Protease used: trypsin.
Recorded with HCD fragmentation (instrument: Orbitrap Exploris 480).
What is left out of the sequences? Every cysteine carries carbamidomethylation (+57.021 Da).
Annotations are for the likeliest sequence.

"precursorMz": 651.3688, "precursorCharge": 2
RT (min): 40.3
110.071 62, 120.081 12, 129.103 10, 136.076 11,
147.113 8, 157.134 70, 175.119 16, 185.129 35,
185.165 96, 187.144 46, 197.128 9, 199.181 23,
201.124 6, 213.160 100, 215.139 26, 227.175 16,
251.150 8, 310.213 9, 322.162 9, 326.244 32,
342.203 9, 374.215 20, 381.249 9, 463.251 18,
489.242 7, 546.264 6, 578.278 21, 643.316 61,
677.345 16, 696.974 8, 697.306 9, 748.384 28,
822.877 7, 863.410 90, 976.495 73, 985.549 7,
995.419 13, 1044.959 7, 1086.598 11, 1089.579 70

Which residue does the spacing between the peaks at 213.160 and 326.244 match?
Spacing 113.084 -> leucine or isoleucine (L/I), residue mass 113.084.

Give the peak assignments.
m/z 147.113: y1 +K
m/z 463.251: y5
m/z 578.278: y6 +D
m/z 677.345: y7 +V
m/z 748.384: y8 +A
m/z 863.410: y9 +D
m/z 976.495: y10 +L
m/z 1089.579: y11 +I
m/z 213.160: b2 +VI
m/z 326.244: b3 +I
m/z 129.103: y1-H2O
m/z 185.165: a2
m/z 199.181: int. II-CO
m/z 227.175: int. II
m/z 342.203: int. ILD

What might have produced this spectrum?
VIILDAVDSGATK
Estimated probability: 0.99
Other contenders: none

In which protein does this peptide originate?
ABC transporter substrate-binding protein (C0Q92_04595, A0A8G1ZW71, Streptomyces albidoflavus), residues 99 to 111 (other genes whose proteins hold it: 1).

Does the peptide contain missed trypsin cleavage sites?
None.

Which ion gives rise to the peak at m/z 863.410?
m/z 863.410, ion y9, the last 9 residues (DAVDSGATK), charge 1+.